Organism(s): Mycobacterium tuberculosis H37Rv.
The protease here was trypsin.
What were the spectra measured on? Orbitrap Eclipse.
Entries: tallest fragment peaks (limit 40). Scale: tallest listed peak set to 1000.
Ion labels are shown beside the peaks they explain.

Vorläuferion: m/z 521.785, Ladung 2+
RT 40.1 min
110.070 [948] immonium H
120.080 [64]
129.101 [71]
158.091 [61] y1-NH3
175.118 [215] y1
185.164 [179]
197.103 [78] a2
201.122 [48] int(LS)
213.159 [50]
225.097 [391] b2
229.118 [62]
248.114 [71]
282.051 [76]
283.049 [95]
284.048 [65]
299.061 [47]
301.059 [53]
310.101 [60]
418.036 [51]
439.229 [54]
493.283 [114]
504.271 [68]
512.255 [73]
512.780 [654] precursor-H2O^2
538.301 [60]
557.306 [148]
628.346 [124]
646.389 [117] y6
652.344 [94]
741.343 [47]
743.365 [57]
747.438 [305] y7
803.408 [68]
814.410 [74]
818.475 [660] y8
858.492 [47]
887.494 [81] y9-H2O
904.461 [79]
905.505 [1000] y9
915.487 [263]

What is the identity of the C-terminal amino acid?
Arginine (R).

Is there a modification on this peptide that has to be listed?
No, nothing to report.

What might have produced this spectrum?
HSATSALLSR
Confidence in the match: 99%
Probable second peptide in the scan: LDADAPVADR (2+), giving b2 229.118, y5 557.306, y6 628.346, y7 743.365, y8 814.410